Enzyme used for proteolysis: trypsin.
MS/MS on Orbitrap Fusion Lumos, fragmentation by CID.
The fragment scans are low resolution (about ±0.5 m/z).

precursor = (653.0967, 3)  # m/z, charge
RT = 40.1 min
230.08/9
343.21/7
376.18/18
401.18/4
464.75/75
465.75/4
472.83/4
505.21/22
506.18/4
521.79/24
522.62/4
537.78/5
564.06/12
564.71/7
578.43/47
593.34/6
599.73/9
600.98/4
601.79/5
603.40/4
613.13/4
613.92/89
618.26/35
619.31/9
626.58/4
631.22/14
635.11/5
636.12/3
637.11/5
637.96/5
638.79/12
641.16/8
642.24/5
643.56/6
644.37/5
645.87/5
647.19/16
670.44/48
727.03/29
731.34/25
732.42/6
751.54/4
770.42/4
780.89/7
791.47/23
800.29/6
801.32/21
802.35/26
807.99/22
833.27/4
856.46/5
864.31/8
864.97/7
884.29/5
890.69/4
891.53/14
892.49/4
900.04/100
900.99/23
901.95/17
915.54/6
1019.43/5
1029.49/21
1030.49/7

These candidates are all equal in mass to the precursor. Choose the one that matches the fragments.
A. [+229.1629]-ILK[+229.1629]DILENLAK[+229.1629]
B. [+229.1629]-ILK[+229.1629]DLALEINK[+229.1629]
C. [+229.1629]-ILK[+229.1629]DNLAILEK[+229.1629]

It's C: [+229.1629]-ILK[+229.1629]DNLAILEK[+229.1629]. Matches (b and y ions) = 9 for A, 11 for B and 17 for C.

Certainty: very strong, 99%
Matched peaks: 376.18 is y1, 505.21 is y2, 618.26 is y3, 731.34 is y4, 802.35 is y5, 915.54 is y6, 1029.49 is y7, 751.54 is y9++, 807.99 is y10++, 343.21 is b1, 464.75 is b4++, 521.79 is b5++, 578.43 is b6++, 613.92 is b7++, 670.44 is b8++, 727.03 is b9++, 791.47 is b10++, 647.19 is prec-H2O+++, 619.31 is y3 M+1, 732.42 is y4 M+1, 1030.49 is y7 M+1